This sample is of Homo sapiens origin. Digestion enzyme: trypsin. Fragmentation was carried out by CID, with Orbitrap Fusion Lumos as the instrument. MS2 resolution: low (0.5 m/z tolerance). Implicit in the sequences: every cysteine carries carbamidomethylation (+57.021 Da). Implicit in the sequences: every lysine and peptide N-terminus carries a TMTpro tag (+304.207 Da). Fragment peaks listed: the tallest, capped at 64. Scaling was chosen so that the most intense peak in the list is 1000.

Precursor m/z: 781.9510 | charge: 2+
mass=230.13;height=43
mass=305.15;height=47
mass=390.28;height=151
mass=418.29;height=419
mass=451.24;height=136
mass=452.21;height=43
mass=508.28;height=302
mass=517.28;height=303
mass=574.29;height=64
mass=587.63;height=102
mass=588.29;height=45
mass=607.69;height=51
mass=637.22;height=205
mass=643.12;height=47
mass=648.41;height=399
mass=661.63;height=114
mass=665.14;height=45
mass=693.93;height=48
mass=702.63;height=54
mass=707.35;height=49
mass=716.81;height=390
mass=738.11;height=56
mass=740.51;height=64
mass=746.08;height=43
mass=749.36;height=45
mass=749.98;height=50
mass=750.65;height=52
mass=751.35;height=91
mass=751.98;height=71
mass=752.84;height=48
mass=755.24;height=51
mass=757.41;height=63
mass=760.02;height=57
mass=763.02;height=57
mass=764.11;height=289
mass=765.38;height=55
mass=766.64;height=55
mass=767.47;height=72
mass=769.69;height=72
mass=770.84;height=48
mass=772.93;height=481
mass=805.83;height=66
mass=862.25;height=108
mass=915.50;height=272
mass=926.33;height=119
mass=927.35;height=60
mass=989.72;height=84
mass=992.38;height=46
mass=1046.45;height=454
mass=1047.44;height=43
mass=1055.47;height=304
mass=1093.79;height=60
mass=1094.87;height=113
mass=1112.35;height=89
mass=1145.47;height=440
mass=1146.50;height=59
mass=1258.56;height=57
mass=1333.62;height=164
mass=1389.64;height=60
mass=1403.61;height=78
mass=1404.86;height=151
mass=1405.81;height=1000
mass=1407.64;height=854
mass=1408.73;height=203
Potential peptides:
* LVMMFEGK (0.98)
Mods: only the fixed ones
Formula: C59[13C]14H121N11[15N]4O17S2
Calculated mass: 1561.8857 Da
Error: +1.1 ppm
Share of listed intensity explained: 46%
Bond coverage: 6 of 7
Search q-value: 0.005
Protein match: Allograft inflammatory factor 1-like (AIF1L, Q9BQI0)
Species: Homo sapiens
Precursor neutral mass: 1561.887 Da
Labelled peaks: {"451.24": "y1 +K", "508.28": "y2 +G", "637.22": "y3 +E", "915.50": "y5 +MF", "1046.45": "y6 +M", "1145.47": "y7 +V", "418.29": "b1 +L", "517.28": "b2 +V", "648.41": "b3 +M", "926.33": "b5 +MF", "1055.47": "b6 +E", "1112.35": "b7 +G", "767.47": "y4-NH3", "390.28": "a1", "751.35": "a4", "772.93": "parent-H2O++", "452.21": "y1 iso1", "927.35": "b5 iso1", "1047.44": "y6 iso1", "1146.50": "y7 iso1"}